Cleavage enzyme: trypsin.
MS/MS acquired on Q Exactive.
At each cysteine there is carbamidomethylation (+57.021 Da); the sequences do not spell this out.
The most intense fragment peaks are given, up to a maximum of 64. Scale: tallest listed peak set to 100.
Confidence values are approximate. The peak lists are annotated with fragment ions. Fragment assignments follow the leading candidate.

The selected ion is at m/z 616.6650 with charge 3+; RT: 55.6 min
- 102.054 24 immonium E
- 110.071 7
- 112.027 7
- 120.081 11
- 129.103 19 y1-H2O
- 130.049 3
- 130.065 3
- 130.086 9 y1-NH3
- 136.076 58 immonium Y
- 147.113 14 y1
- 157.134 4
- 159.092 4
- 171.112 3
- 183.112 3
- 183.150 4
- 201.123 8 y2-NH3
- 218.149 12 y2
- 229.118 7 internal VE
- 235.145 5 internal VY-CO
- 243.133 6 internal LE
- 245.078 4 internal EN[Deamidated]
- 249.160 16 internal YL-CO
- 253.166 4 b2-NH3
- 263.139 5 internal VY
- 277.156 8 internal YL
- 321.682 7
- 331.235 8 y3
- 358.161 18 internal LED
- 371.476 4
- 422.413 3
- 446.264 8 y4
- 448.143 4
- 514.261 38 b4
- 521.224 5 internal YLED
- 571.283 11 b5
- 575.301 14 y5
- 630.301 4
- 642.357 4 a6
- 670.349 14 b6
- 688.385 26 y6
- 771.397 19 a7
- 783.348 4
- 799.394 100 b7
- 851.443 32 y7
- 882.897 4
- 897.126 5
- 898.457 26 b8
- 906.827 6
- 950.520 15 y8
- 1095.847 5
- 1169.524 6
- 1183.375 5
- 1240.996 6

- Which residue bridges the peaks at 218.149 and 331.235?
  The residue mass of leucine or isoleucine (L/I) is 113.084, which matches the gap of 113.086.

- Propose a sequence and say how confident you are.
  1. LREN[Deamidated]GVEVVYLEDLAK	98%